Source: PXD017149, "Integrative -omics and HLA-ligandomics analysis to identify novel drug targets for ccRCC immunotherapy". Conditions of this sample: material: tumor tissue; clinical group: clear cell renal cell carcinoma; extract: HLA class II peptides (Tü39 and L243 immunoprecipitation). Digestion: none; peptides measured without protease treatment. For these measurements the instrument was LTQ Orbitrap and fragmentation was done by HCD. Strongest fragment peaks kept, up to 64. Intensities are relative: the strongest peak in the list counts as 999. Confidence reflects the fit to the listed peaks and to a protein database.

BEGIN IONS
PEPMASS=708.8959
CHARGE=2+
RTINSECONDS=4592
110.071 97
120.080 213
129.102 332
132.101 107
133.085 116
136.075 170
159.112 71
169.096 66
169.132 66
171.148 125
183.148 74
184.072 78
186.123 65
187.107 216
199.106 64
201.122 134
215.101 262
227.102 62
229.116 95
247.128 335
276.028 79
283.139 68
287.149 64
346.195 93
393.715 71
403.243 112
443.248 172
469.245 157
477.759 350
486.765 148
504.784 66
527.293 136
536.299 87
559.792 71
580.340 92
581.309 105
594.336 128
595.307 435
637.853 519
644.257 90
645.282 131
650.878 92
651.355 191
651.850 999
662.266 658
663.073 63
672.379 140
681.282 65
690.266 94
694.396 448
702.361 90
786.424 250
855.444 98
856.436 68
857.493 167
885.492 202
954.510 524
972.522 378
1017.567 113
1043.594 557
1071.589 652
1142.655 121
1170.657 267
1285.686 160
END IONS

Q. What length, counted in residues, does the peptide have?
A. 13 residues in total.

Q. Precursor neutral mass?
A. First m/z − 1.00728, then × 2: 1415.777 Da.

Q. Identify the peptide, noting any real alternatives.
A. FRVPTANVSVVDL
Est. probability: 99%
Alternative assignments: n/a

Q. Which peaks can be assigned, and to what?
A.
* 1071.589 = b10
* 1043.594 = a10
* 954.510 = b9-H2O
* 972.522 = b9
* 477.759 = b9-H2O++
* 247.128 = y2
* 1170.657 = b11
* 786.424 = b7
* 120.080 = imm. F
* 885.492 = b8
* 443.248 = b8++
* 857.493 = a8
* 1285.686 = b12
* 486.765 = b9++
* 672.379 = b6
* 527.293 = b10-H2O++
* 1142.655 = a11
* 403.243 = b3
* 132.101 = y1
* 229.116 = y2-H2O
* 346.195 = y3
* 536.299 = b10++
* 393.715 = b7++
* 287.149 = b2-NH3

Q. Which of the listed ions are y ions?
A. y1, y2 and y3.

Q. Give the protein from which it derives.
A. Glyceraldehyde-3-phosphate dehydrogenase (GAPDH, P04406), residues 233 to 245.